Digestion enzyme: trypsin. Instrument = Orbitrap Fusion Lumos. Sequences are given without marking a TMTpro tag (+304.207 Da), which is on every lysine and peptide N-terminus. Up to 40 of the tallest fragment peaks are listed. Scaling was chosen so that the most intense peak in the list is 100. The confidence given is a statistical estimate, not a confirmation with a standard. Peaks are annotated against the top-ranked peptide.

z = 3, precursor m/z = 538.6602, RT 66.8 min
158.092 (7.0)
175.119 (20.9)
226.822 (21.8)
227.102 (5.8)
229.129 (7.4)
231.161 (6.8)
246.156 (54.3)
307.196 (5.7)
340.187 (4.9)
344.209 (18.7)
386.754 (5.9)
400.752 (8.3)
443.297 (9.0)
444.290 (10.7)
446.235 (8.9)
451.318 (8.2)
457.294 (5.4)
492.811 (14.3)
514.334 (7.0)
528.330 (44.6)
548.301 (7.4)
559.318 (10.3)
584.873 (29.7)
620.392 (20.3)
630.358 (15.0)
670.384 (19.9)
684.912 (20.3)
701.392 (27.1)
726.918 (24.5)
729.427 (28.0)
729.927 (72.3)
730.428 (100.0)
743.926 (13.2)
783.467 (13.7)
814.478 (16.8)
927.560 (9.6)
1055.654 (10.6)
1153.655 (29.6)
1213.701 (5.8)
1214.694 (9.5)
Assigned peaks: 175.119 -> y1 | 246.156 -> y2 | 446.235 -> y4 | 559.318 -> y5 | 630.358 -> y6 | 701.392 -> y7 | 814.478 -> y8 | 927.560 -> y9 | 1153.655 -> y11 | 231.161 -> b1^2 | 344.209 -> b3^2 | 400.752 -> b4^2 | 457.294 -> b5^2 | 492.811 -> b6^2 | 1055.654 -> b7 | 528.330 -> b7^2 | 584.873 -> b8^2 | 620.392 -> b9^2 | 684.912 -> b10^2 | 158.092 -> y1-NH3 | 229.129 -> y2-NH3 | 670.384 -> b3-NH3 | 783.467 -> b4-NH3 | 227.102 -> PE internal | 340.187 -> PEI internal
What it could be:
#1 RPEIIAAIAEAR, probability 99%
PTMs: only the fixed ones | Elemental formula: C65[13C]7H125N19[15N]2O20 | Calculated monoisotopic mass: 1612.9585 Da | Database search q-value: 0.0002 | Order not shown by the fragments: P2-E3